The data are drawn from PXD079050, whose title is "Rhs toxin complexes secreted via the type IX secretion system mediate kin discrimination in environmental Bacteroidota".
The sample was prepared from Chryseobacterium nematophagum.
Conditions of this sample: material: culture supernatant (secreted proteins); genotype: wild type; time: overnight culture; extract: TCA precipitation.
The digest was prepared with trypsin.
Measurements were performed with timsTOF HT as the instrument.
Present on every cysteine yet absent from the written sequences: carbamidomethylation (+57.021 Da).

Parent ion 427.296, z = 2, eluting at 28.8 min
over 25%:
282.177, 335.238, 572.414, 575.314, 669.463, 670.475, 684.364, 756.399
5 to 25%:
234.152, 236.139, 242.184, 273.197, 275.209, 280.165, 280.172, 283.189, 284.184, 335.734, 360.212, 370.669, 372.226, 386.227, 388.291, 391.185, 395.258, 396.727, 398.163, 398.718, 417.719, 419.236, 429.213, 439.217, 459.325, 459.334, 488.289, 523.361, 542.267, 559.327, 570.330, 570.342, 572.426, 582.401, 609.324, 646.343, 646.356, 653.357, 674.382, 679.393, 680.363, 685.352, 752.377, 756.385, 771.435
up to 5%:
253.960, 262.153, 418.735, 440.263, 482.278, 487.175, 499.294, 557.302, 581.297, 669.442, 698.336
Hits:
1. ALPIALKK: 99%
Mods: none; Chemical formula: C41H76N10O9; Monoisotopic mass: 852.5797 Da; Bonds covered: 5 of 7; Neutral mass: 852.577 Da
Matched peaks:
| m/z | ion |
|---|---|
| 275.209 | y2 |
| 282.177 | b3 |
| 335.238 | y6++ |
| 388.291 | y3 |
| 395.258 | b4 |
| 459.325 | y4 |
| 523.361 | int PIALK |
| 572.414 | y5 |
| 669.463 | y6 |